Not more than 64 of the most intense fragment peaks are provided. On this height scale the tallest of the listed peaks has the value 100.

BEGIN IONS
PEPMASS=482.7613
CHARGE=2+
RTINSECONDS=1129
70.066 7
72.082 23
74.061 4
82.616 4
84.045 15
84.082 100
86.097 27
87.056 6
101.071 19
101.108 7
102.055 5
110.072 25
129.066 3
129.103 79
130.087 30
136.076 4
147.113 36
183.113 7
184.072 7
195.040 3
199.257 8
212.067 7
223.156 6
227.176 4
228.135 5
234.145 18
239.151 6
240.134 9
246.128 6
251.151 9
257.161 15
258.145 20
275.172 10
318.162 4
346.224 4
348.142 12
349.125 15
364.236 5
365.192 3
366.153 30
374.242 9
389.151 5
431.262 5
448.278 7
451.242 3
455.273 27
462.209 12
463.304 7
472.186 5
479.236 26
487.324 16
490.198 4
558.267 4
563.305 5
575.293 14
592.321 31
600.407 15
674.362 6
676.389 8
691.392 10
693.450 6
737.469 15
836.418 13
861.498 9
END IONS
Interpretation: KC(cam)IDTLSK (0.99)
Elemental formula: C40H73N11O14S | Mass error: +2.2 ppm | Explained intensity: 38% | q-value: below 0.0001 | Source protein: FG-GAP repeat protein (FUT82_11210, A0A0B7GQC8) | Location: 7-14 | Stretches of unproven order: T5-L6
Annotated peaks: 74.06 (imm. T), 84.08 (imm. K-NH3), 86.10 (imm. L/I), 101.11 (a1+), 129.10 (y1-H2O+), 130.09 (y1-NH3+), 147.11 (y1+), 234.15 (y2+), 448.28 (y4+), 563.31 (y5+), 676.39 (y6+), 836.42 (y7+)
Probable second peptide in the scan: NNHILVQK, 2+, precursor 483.28. Ions: 275.17 (y2+), 366.15 (b3+), 374.24 (y3+), 479.24 (b4+), 487.32 (y4+), 592.32 (b5+), 600.41 (y5+), 691.39 (b6+), 737.47 (y6+)

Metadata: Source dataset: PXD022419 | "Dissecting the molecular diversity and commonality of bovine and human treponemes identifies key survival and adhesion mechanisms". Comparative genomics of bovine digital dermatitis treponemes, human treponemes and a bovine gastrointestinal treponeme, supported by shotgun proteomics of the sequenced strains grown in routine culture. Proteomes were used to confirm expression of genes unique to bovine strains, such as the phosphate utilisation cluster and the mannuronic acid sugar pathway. Protease for the digest: trypsin. These spectra were measured on Q Exactive.